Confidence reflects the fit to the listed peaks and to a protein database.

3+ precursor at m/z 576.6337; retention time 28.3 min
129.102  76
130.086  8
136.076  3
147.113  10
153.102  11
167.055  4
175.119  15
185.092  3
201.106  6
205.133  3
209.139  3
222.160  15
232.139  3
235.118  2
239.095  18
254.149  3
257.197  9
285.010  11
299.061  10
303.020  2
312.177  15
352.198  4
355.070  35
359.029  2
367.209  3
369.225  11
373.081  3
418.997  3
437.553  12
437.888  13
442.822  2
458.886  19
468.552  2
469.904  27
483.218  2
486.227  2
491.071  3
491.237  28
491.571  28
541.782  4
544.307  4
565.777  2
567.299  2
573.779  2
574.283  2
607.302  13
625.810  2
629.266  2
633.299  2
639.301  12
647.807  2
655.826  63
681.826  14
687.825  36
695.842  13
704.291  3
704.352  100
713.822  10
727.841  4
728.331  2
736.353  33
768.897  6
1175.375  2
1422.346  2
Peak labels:
* 704.352 = y(13)-CH4SO++
* 129.102 = b(2)++
* 655.826 = y(12)-CH4SO++
* 687.825 = y(12)++
* 736.353 = y(13)++
* 491.571 = y(13)+++ M+1
* 491.237 = y(13)+++
* 458.886 = y(12)+++
* 175.119 = y(1)+
* 607.302 = y(11)-CH4SO++
* 639.301 = y(11)++
* 369.225 = y(3)+
* 257.197 = b(2)+
* 541.782 = y(10)-CH4SO++
* 727.841 = y(13)-NH3++
* 352.198 = y(3)-NH3+
* 574.283 = y(10)++ M+1
* 573.779 = y(10)++
First choice: KKPPMNSMR(me2)GGM(ox)PPR (15%) / KKPPMNSM(ox)R(me2)GGMPPR (15%) / KKPPM(ox)NSMR(me2)GGMPPR (5%)
The site of the modification is ambiguous.

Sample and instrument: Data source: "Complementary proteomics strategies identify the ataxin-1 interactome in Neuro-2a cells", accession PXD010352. The sample analysed here came from Mus musculus. The sample: strain: Neuro-2a; material: cell lysate pulldown; genotype: GFP-ataxin-1[85Q] expression; treatment: arsenite; dose: 300 uM; time: 1 h arsenite after 24 h transfection; extract: GFP-trap pulldown. The digesting enzyme was trypsin. The instrument was Q Exactive.